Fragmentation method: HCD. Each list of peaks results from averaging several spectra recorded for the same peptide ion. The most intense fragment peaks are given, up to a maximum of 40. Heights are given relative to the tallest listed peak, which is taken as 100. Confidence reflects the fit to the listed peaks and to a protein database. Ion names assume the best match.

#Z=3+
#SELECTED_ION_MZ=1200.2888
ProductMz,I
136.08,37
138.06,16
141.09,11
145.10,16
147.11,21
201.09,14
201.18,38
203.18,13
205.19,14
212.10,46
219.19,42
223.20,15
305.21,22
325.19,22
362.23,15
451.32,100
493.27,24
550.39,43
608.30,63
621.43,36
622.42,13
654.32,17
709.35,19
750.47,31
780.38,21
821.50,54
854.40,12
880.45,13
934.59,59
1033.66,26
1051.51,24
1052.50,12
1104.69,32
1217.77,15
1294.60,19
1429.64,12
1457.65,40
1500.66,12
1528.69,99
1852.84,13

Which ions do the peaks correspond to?
- 451.32: y1 +K(+304.21)
- 550.39: y2 +V
- 621.43: y3 +A
- 750.47: y4 +E
- 821.50: y5 +A
- 934.59: y6 +I
- 1033.66: y7 +V
- 1104.69: y8 +A
- 1217.77: y9 +L
- 362.23: b1 +(+304.21)-G
- 493.27: b2 +M
- 608.30: b3 +N(+0.98)
- 709.35: b4 +T
- 780.38: b5 +A
- 1051.51: b8 +VGD
- 1294.60: b11 +EGG
- 1457.65: b12 +Y
- 1528.69: b13 +A
- 1852.84: b16 +PNL
- 1429.64: a12
- 201.09: int AE
- 212.10: int PN
- 325.19: int PNL
- 136.08: Imm-Y
- 305.21: intact tag
- 622.42: y3+i
- 1052.50: b8+i

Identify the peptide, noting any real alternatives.
(+304.21)-GMN(+0.98)TAVGDEGGYAPNLGSNAEALAVIAEAVK(+304.21) (confident, 99%)

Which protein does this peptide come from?
Enolase (eno, P0A6P9), residues 201 to 231.

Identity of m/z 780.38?
The peak at m/z 780.38 is the ion b5, which here means the first 5 residues (GMNTA), charge 1+.